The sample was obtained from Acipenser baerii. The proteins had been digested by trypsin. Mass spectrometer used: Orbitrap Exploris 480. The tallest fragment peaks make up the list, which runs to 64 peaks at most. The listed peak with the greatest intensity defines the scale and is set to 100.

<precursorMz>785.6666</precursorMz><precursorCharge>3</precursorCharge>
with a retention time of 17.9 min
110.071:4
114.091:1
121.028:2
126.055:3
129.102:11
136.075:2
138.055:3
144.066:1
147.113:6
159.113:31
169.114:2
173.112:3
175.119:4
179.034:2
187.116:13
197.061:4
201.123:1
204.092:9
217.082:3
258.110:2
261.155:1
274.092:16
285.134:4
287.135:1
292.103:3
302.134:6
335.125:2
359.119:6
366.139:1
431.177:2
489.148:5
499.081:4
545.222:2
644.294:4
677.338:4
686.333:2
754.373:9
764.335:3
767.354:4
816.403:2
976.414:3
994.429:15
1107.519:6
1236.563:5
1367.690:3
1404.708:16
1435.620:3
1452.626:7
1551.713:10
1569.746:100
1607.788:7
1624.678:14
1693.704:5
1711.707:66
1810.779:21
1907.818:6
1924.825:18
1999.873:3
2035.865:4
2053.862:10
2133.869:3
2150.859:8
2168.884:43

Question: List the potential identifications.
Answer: SVDENVSGDSEEISDDERMNK, firm

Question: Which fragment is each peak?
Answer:
| m/z | ion |
|---|---|
| 1711.707 | y15+ |
| 2168.884 | y19+ |
| 159.113 | a2+ |
| 1810.779 | y16+ |
| 1924.825 | y17+ |
| 994.429 | y8+ |
| 1624.678 | y14+ |
| 129.102 | y1-H2O+ |
| 2053.862 | y18+ |
| 2150.859 | y19-H2O+ |
| 1452.626 | y12+ |
| 359.119 | internal-DEN |
| 1107.519 | y9+ |
| 302.134 | b3+ |
| 1907.818 | y17-NH3+ |
| 147.113 | y1+ |
| 1693.704 | y15-H2O+ |
| 1236.563 | y10+ |
| 644.294 | b6+ |
| 677.338 | y5+ |
| 2035.865 | y18-H2O+ |
| 1435.620 | y12-NH3+ |
| 976.414 | y8-H2O+ |
| 217.082 | internal-SE |
| 545.222 | b5+ |
| 431.177 | b4+ |
| 261.155 | y2+ |
| 201.123 | internal-IS |